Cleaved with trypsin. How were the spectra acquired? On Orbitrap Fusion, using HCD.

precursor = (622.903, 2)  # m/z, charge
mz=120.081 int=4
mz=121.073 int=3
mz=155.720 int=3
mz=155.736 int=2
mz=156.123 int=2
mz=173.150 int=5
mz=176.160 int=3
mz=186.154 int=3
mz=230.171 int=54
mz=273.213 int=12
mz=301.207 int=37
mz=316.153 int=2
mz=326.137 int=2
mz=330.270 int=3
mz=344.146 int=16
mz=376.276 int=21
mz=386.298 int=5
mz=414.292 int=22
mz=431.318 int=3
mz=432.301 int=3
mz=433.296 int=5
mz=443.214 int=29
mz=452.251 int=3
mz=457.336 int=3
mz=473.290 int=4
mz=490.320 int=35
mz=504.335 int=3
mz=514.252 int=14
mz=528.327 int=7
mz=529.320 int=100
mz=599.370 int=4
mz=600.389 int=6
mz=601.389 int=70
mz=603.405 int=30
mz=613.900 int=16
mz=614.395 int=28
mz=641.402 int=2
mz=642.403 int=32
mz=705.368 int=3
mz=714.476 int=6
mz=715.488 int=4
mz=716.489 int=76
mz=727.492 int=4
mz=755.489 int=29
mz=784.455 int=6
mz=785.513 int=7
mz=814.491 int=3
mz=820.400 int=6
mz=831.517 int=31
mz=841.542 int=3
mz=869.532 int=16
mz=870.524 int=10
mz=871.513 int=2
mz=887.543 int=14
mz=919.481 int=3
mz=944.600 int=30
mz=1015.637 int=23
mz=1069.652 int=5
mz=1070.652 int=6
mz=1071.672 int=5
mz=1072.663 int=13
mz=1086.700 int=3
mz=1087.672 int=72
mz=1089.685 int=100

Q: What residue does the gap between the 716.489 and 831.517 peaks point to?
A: With a residue mass of 115.027, aspartate (D) matches the gap of 115.028.

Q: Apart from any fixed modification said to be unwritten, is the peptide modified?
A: Yes: a TMT 6/10/11-plex tag on the N-terminus and a TMT 6/10/11-plex tag on K7.

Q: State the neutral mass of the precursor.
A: First m/z − 1.00728, then × 2: 1243.791 Da.

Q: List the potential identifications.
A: [+229.1629]-ALDLLNK[+229.1629] [0.99]

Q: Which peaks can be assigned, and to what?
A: 230.171: intact tag, 273.213: a1+, 301.207: b1+, 376.276: y1+, 386.298: a2+, 414.292: b2+, 473.290: y2-NH3+, 490.320: y2+, 529.320: b3+, 603.405: y3+, 613.900: precursor-H2O++, 614.395: precursor-NH3++, 642.403: b4+, 716.489: y4+, 727.492: a5+, 755.489: b5+, 814.491: y5-NH3+, 831.517: y5+, 841.542: a6+, 869.532: b6+, 944.600: y6+

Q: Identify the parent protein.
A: Uncharacterized protein (CHLRE_06g268800v5, A0A2K3DN83), residues 519 to 525; it is shared, with other genes numbering 1.

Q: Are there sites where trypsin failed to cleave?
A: There are none.

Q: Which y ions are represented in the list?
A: y1, y2, y3, y4, y5 and y6.